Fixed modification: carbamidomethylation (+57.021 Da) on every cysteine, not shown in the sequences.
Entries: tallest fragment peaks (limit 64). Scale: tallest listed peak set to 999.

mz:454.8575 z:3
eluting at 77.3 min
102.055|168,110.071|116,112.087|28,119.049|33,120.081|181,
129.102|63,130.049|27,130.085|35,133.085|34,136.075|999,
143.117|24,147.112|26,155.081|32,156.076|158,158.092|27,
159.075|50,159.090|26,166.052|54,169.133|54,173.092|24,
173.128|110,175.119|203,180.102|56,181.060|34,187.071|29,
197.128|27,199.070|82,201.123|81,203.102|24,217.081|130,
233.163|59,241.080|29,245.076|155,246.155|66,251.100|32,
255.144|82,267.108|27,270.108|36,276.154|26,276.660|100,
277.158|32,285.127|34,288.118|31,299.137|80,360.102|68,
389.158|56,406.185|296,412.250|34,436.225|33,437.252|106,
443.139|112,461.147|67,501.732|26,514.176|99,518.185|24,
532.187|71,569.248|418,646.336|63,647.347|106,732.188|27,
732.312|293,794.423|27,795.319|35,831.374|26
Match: [Acetyl]-SDDTAVYYCAR
Assignment confidence: very high, 99%
Mass error: -3.7 ppm | Explained intensity: 61% | Observed mass: 1361.551 Da | Stretches of unproven order: none
Peaks accounted for: 102.06 a(1), 112.09 immonium R-NH3, 130.05 b(1), 136.08 immonium Y, 155.08 internal TA-H2O, 158.09 y(1)-NH3, 173.09 internal TA, 175.12 y(1), 217.08 a(2), 245.08 b(2), 246.16 y(2), 270.11 internal DTA-H2O, 285.13 y(4)²⁺, 288.12 internal DTA, 360.10 b(3), 389.16 y(3)-NH3, 406.19 y(3), 443.14 b(4)-H2O, 461.15 b(4), 514.18 b(5)-H2O, 532.19 b(5), 569.25 y(4), 732.31 y(5), 831.37 y(6)

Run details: This sample is of Homo sapiens origin. For digestion, trypsin was used. Fragmentation method: HCD.